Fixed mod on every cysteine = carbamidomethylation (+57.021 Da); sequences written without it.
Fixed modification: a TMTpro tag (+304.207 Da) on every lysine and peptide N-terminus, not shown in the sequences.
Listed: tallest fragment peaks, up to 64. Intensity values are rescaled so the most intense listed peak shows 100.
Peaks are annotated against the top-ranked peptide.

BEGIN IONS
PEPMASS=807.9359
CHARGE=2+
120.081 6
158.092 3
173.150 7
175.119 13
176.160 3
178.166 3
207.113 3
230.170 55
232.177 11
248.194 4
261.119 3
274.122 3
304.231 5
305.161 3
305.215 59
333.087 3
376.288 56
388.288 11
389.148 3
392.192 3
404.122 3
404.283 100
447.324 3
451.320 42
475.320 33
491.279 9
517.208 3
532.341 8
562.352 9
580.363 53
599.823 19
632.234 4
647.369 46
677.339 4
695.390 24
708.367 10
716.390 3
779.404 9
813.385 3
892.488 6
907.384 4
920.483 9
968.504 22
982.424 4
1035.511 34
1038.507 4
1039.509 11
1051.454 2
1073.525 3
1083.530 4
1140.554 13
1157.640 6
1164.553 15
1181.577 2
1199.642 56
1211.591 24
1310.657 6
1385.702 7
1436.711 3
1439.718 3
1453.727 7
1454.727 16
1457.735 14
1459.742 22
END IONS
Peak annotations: 451.320 [y1 +K], 580.363 [y2 +E], 695.390 [y3 +D], 968.504 [y5 +CL], 1083.530 [y6 +D], 1140.554 [y7 +G], 1211.591 [y8 +A], 404.283 [b1 +V], 475.320 [b2 +A], 532.341 [b3 +G], 647.369 [b4 +D], 920.483 [b6 +CL], 1035.511 [b7 +D], 1164.553 [b8 +E], 562.352 [y2-H2O], 376.288 [a1], 447.324 [a2], 892.488 [a6], 274.122 [int. CL], 333.087 [int. GDC], 389.148 [int. DCL], 404.122 [int. AGDC], 305.215 [whole tag]
Top hit: VAGDCLDEK (prob. 99%)
Elemental formula: C56[13C]14H117N13[15N]4O23S
Theoretical neutral mass: 1613.8580 Da
Mass error: -0.5 ppm
Backbone bonds with an ion: 7 of 8
From protein: Leucine-rich repeat-containing protein 59 (LRRC59, Q96AG4)
Measured neutral mass: 1613.857 Da
Stretches of unproven order: C5-L6

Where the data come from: Sample: Homo sapiens. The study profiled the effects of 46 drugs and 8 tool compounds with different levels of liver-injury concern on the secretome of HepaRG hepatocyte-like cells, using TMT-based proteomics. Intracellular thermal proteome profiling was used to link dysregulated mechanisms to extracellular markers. Sample details: strain: HepaRG. Protease used: trypsin.